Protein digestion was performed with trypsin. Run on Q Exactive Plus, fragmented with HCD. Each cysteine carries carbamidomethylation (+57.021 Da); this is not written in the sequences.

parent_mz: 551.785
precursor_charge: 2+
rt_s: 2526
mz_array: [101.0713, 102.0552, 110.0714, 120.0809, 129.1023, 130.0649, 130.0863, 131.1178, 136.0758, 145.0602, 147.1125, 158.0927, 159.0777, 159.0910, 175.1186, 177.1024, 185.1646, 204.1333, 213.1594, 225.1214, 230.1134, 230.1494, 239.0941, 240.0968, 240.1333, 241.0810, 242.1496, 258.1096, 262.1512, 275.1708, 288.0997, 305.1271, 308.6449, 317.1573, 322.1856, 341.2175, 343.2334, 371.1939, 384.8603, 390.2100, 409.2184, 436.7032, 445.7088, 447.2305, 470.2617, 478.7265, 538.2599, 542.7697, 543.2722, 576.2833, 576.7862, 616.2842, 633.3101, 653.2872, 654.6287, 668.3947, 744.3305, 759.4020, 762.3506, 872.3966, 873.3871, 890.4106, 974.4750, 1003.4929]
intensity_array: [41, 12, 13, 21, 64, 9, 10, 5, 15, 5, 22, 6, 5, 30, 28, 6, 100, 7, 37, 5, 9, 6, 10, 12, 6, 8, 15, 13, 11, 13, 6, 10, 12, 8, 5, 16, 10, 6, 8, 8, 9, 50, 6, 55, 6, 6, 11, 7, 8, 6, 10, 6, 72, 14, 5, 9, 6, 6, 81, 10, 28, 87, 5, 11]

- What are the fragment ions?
  175.1186 y1, 262.1512 y2, 390.2100 y3, 447.2305 y4, 633.3101 y5, 317.1573 y5 2+, 762.3506 y6, 890.4106 y7, 445.7088 y7 2+, 1003.4929 y8, 213.1594 b2, 341.2175 b3, 470.2617 b4, 158.0927 y1-NH3, 616.2842 y5-NH3, 308.6449 y5-NH3 2+, 872.3966 y7-H2O, 873.3871 y7-NH3, 436.7032 y7-H2O 2+, 185.1646 a2, 543.2722 parent-NH3 2+, 230.1134 internal QE-CO, 240.0968 internal QE-H2O, 242.1496 internal LQ, 258.1096 internal QE, 371.1939 internal LQE, 101.0713 immonium Q, 102.0552 immonium E, 159.0910 immonium W

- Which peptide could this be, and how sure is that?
  VLQEWGQSR
Confidence in the match: almost certain, 99%

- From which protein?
  Chalcone synthase (AXG93_812s1150, A0A176VXS3), residues 207 to 215.